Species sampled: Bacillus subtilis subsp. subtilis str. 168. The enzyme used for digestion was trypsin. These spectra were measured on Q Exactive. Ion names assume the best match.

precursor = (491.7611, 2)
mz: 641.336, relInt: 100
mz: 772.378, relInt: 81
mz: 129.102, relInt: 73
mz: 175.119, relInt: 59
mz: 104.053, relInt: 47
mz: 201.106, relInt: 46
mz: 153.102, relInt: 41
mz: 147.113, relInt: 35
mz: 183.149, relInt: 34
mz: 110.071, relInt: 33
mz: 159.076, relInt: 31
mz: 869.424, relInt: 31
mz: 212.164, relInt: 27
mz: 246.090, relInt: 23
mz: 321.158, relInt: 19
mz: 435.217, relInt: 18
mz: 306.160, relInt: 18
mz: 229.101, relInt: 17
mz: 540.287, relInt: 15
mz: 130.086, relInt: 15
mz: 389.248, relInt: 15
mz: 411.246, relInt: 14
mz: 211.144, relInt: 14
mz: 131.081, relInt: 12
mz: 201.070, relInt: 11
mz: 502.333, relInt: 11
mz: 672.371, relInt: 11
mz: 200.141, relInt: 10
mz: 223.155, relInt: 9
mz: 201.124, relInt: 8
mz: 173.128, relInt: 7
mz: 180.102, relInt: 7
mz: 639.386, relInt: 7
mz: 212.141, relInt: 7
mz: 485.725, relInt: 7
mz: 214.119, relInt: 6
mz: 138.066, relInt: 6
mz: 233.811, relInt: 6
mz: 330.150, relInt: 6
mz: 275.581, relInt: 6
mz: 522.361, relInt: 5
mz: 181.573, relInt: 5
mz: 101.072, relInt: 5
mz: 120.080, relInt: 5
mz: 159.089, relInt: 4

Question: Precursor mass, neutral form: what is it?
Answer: 981.508 Da, found by subtracting 1.00728 from the m/z and multiplying the difference by 2.

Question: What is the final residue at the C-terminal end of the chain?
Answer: Arginine, symbol R.

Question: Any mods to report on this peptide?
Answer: None to report.

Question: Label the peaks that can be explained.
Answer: [(175.119, "y1 +R"), (411.246, "y3 +HV"), (540.287, "y4 +E"), (641.336, "y5 +T"), (772.378, "y6 +M"), (869.424, "y7 +P"), (435.217, "y7^2"), (211.144, "b2 +LP"), (183.149, "a2"), (201.106, "int(PM-28)"), (229.101, "int(PM)"), (330.150, "int(PMT)"), (104.053, "imm. M"), (110.071, "imm. H")]

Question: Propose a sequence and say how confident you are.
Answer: LPMTEHVR
Confidence: secure, 99%

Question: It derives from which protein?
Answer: Putative tRNA (cytidine(34)-2'-O)-methyltransferase (cspR, O31590), residues 128 to 135.

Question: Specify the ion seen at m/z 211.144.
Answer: Identity of m/z 211.144: b2 - the first 2 residues (LP), charge 1+.